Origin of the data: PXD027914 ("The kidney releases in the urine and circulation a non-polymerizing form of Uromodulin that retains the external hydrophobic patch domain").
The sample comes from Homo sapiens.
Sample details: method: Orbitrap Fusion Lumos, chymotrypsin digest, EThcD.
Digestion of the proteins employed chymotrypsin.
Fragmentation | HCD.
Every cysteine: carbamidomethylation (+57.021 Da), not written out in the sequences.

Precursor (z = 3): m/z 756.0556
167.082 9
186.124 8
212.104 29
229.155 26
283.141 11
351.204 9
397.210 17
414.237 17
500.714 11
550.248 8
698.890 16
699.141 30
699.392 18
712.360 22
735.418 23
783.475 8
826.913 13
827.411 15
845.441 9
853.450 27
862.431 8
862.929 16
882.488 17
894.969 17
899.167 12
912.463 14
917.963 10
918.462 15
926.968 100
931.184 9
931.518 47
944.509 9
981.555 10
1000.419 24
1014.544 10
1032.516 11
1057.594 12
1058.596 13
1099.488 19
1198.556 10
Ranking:
1) GKKVADALTNAVAHVDDM(+15.99)PNAL | 60%
2) anything else | 40%
Measured neutral mass: 2265.145 Da
Fragment matches:
167.082 9 none
186.124 8 b2
212.104 29 none
229.155 26 none
283.141 11 int. PNA
351.204 9 none
397.210 17 y4-NH3
414.237 17 y4
500.714 11 none
550.248 8 none
698.890 16 none
699.141 30 none
699.392 18 none
712.360 22 none
735.418 23 none
783.475 8 b8
826.913 13 none
827.411 15 none
845.441 9 none
853.450 27 b17²⁺
862.431 8 none
862.929 16 none
882.488 17 none
894.969 17 none
899.167 12 none
912.463 14 none
917.963 10 b18-H2O²⁺
918.462 15 b18-NH3²⁺
926.968 100 b18²⁺
931.184 9 none
931.518 47 none
944.509 9 none
981.555 10 none
1000.419 24 none
1014.544 10 none
1032.516 11 b20²⁺
1057.594 12 none
1058.596 13 none
1099.488 19 none
1198.556 10 none